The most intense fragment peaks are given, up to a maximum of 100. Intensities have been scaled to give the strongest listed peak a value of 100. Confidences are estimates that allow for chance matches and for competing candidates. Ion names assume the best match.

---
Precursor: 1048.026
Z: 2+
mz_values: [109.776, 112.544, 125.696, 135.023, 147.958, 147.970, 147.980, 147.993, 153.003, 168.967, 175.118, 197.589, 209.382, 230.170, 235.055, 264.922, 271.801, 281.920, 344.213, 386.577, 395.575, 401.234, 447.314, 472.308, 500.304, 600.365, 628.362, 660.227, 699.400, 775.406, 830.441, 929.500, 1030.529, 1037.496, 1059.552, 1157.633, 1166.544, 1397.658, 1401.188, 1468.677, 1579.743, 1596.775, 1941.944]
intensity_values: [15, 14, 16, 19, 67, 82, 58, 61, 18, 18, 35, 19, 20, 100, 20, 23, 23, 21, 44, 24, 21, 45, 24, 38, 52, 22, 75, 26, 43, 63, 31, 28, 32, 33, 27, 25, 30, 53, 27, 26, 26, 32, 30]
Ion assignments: 175.12 -> y1 +R, 775.41 -> y7, 1037.50 -> y9 +FD, 1166.54 -> y10 +E, 344.21 -> b1 +[TMT6plex]-N, 401.23 -> b2 +G, 500.30 -> b3 +V, 628.36 -> b4 +Q, 699.40 -> b5 +A, 830.44 -> b6 +M, 929.50 -> b7 +V, 472.31 -> a3, 600.37 -> a4, 230.17 -> tag ion
ID: [TMT6plex]-NGVQAMVEFDSVQSAQR
ID confidence: 99%
Chemical formula: C85[13C]4H144N25[15N]O30S; Calculated mass: 2094.0367 Da; Matched intensity: 42%; Bond coverage: 10 of 16; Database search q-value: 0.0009; Organism: Canis lupus; Stretches of unproven order: F9-D10, S11-Q16

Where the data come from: In terms of species, the sample is from Canis lupus familiaris. Experimental condition: strain: MDCK-II. For digestion, trypsin was used. Spectra were acquired on Orbitrap Fusion Lumos.